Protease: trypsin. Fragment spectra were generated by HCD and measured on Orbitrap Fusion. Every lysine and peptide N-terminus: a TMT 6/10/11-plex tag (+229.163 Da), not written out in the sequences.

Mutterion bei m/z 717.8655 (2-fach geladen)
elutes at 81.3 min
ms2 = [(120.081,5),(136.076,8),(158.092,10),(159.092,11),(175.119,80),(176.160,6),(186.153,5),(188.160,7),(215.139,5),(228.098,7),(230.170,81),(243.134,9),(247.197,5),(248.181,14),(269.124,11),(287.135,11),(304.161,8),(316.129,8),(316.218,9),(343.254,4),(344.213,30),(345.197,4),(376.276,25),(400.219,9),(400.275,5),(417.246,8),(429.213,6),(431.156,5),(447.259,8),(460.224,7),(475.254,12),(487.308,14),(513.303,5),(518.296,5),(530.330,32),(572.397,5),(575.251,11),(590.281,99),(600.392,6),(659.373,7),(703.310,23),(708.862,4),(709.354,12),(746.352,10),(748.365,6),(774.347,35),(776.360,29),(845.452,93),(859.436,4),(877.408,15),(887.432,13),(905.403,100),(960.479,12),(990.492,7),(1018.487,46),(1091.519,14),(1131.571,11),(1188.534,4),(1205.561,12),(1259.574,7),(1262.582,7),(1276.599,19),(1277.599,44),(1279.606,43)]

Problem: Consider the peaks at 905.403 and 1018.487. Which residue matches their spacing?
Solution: The difference is 113.084, which corresponds to leucine or isoleucine (L/I), residue mass 113.084.

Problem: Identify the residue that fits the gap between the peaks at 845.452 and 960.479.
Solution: The gap is 115.027, which matches aspartate (D), residue mass 115.027.

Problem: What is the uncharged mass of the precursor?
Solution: Using (m/z − 1.00728) × 2, the mass is 1433.716 Da.

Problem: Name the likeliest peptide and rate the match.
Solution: NMDWELLER
Probability correct: 99%

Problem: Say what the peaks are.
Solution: 175.119 y1 +R | 304.161 y2 +E | 417.246 y3 +L | 530.330 y4 +L | 659.373 y5 +E | 845.452 y6 +W | 960.479 y7 +D | 1091.519 y8 +M | 344.213 b1 +N | 475.254 b2 +M | 590.281 b3 +D | 776.360 b4 +W | 905.403 b5 +E | 1018.487 b6 +L | 1131.571 b7 +L | 158.092 y1-NH3 | 287.135 y2-NH3 | 400.219 y3-NH3 | 513.303 y4-NH3 | 316.218 a1 | 447.259 a2 | 748.365 a4 | 877.408 a5 | 990.492 a6 | 708.862 prec-H2O++ | 709.354 prec-NH3++ | 215.139 EL-CO internal | 243.134 EL internal | 316.129 WE internal | 429.213 WEL internal | 431.156 DWE internal | 159.092 immonium W | 230.170 cleaved tag

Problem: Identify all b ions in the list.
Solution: b1, b2, b3, b4, b5, b6 and b7.

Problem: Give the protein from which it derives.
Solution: Atypical protein kinase C (aPKC, A1Z9X0), residues 534 to 542.

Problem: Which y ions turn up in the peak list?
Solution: y1, y2, y3, y4, y5, y6, y7 and y8.

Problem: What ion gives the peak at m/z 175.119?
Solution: m/z 175.119 is labelled y1, which refers to the last residue (R), charge 1+.